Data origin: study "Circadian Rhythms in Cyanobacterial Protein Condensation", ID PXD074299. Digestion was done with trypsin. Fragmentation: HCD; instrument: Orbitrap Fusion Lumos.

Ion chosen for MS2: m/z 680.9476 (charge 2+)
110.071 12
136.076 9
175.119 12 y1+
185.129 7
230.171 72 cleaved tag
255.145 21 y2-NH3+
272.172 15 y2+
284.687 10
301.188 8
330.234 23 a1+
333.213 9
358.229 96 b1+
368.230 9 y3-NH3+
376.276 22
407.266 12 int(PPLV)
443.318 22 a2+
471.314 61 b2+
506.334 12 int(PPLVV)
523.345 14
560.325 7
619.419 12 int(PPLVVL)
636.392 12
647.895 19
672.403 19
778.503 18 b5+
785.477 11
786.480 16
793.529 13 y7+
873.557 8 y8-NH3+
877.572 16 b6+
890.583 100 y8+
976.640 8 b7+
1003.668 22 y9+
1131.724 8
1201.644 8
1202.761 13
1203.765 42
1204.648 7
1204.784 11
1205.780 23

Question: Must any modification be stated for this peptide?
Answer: Yes. To report: a TMT 6/10/11-plex tag on the N-terminus.

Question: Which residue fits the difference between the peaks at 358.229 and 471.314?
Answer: It works out to 113.085, which fits leucine or isoleucine (L/I) (residue mass 113.084).

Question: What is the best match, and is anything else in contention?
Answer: [+229.1629]-QIPPLVVLPR
How sure: 0.99
Also possible: -